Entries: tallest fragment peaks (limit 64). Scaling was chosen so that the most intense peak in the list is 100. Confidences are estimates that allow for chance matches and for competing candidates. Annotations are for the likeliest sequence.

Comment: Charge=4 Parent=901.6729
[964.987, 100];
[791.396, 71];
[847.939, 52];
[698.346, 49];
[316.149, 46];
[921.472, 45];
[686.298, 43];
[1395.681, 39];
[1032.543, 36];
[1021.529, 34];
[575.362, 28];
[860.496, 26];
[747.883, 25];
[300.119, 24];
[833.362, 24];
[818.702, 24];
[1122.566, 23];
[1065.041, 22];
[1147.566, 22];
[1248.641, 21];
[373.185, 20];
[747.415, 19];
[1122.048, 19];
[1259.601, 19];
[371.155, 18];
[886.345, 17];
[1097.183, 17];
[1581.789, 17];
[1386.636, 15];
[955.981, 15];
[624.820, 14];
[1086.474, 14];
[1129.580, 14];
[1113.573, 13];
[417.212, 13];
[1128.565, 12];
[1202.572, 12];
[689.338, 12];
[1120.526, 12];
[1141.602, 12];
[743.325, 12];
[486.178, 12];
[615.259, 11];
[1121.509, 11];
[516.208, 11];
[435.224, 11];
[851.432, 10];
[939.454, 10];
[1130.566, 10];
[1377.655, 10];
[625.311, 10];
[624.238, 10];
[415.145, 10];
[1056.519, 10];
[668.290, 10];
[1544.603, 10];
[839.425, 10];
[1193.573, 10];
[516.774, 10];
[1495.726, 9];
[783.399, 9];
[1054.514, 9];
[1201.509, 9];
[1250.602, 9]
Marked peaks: internal DPS = 300.119 | b3 = 316.149 | internal PSDA = 371.155 | internal DPSD = 415.145 | internal SLSF = 435.224 | y10(2+) = 516.774 | y5 = 575.362 | b6 = 615.259 | y12(2+) = 624.820 | b7-H2O = 668.290 | b7 = 686.298 | y13-H2O(2+) = 689.338 | y13(2+) = 698.346 | y7 = 747.415 | y14(2+) = 747.883 | y15(2+) = 791.396 | b8 = 833.362 | y16-NH3(2+) = 839.425 | y16(2+) = 847.939 | y8 = 860.496 | y17(2+) = 921.472 | y18-H2O(2+) = 955.981 | y18(2+) = 964.987 | y19(2+) = 1021.529 | y10 = 1032.543 | y20-NH3(2+) = 1056.519 | y20(2+) = 1065.041 | b11 = 1086.474 | y11 = 1147.566 | y22-NH3(2+) = 1193.573 | b12 = 1201.509 | y23-H2O(2+) = 1250.602 | y23(2+) = 1259.601 | y13-H2O = 1377.655 | y13 = 1395.681 | b15-H2O = 1544.603 | y15 = 1581.789
ID: SLDPSDAFN[Ammonia-loss]GVDC[Carbamidomethyl]NSLSFLSVFTDGDLGDSGKRK
Assignment confidence: leaning
Alternatives: SLDPSDAFNGVDC[Carbamidomethyl]N[Ammonia-loss]SLSFLSVFTDGDLGDSGKRK, doubtful
The site of the modification is ambiguous.

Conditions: Species listed for the study: Homo sapiens and Mus musculus. Peptides were generated by digestion with trypsin. Instrument | Q Exactive.